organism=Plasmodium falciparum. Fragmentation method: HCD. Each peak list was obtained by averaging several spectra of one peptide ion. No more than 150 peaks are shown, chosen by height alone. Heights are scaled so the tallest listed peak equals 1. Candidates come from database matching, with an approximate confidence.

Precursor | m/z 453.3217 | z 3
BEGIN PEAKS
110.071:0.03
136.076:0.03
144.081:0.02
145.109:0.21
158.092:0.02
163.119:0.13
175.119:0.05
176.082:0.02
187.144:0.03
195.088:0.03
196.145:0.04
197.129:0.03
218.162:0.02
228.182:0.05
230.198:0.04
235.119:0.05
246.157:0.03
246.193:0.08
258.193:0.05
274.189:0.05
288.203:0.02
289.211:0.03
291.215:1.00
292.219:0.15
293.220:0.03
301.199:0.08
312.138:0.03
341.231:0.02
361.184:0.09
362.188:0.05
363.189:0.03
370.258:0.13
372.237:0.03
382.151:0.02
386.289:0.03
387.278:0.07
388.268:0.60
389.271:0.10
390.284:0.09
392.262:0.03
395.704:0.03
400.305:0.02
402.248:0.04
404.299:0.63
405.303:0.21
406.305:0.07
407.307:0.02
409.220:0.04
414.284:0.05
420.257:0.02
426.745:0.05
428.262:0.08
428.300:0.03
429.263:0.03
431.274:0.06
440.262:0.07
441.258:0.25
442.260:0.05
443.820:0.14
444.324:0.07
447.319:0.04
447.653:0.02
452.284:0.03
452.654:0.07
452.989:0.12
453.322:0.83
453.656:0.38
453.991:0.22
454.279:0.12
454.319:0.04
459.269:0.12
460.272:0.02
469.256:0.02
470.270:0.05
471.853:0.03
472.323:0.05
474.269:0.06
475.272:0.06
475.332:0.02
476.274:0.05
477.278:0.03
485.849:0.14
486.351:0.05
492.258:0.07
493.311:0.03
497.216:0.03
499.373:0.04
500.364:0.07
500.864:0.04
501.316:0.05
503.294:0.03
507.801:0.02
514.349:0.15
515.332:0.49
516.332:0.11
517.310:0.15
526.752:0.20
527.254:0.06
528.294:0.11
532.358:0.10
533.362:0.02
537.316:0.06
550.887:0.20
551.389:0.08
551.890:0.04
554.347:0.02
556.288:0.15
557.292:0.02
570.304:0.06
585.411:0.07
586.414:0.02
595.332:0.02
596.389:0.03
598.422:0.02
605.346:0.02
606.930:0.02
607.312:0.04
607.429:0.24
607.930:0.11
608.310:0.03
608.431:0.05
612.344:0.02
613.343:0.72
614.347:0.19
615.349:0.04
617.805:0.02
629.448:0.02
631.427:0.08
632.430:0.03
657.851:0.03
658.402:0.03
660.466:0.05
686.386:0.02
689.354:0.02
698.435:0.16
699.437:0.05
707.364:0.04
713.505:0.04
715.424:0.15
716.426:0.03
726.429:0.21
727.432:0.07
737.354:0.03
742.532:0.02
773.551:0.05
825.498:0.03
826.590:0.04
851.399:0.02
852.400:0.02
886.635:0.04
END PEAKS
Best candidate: (+144.10)-LTILLK(+144.10)PK(+144.10)
Reliability: 99%
Chemical formula: C57[13C]9H120N13[15N]3O13 | Matched intensity: 38% | Bonds covered: 7 of 7 | Residues the ladder does not order: none
Peak assignments:
tag ion	145.109
a1	230.198
b1	258.193
y1-NH3	274.189
y1	291.215
y1 13C	292.219
y1 13C2	293.220
b2-H2O	341.231
y2-H2O	370.258
y4 2+	387.278
y2	388.268
y2 13C	389.271
y5 2+	443.820
y5 2+ 13C	444.324
precursor-H2O 3+	447.319
precursor-H2O 3+ 13C	447.653
precursor 3+	453.322
precursor 3+ 13C	453.656
precursor 3+ 13C2	453.991
precursor 3+ 13C3	454.319
b3	472.323
b6 2+	485.849
b6 2+ 13C	486.351
internal-LLK(+144.10)	499.373
y6 2+	500.364
y6 2+ 13C	500.864
y7 2+	550.887
y7 2+ 13C	551.389
y7 2+ 13C2	551.890
b4	585.411
b4 13C	586.414
y3	660.466
y4	773.551
y5	886.635